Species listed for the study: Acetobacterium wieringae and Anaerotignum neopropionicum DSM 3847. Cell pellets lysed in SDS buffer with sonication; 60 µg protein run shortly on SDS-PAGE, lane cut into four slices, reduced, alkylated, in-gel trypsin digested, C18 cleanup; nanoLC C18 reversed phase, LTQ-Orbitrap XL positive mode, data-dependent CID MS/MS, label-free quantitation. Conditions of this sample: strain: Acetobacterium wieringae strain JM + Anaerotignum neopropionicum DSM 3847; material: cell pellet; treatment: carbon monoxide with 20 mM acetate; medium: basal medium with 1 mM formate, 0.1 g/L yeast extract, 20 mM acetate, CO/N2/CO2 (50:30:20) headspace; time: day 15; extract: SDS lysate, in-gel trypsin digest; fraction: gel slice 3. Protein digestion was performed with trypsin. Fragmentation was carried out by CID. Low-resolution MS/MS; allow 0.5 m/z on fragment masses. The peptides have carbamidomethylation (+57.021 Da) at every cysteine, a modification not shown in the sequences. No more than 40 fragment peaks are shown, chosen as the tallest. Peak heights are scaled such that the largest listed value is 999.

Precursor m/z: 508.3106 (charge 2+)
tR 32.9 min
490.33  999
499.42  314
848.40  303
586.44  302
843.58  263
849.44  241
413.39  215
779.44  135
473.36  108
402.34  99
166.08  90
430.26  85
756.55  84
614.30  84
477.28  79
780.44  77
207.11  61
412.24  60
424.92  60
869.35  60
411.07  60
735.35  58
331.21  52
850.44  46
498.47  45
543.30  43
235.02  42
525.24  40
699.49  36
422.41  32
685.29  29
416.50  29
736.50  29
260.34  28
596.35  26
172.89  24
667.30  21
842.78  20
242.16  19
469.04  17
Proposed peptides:
1. ATSGILAAALK (confidence 0.99)
Mods: none; Formula: C45H82N12O14; Share of listed intensity explained: 42%; Bond coverage: 8 of 10; Source protein: Electron transfer flavoprotein small subunit (acrB_2, A0A136WBL4); Residues: 96-106; Cleavage: one end was not made by the enzyme; Residues whose order the peaks leave open: A1-T2, L10-K11
Explained peaks: 260.34: y_2, 331.21: y_3, 402.34: y_4, 412.24: b_5-H2O, 413.39: y_9-H2O^2, 422.41: y_9^2, 430.26: b_5, 473.36: y_5, 499.42: p-H2O^2, 543.30: b_6, 586.44: y_6, 596.35: b_7-H2O, 614.30: b_7, 685.29: b_8, 699.49: y_7, 756.55: y_8, 843.58: y_9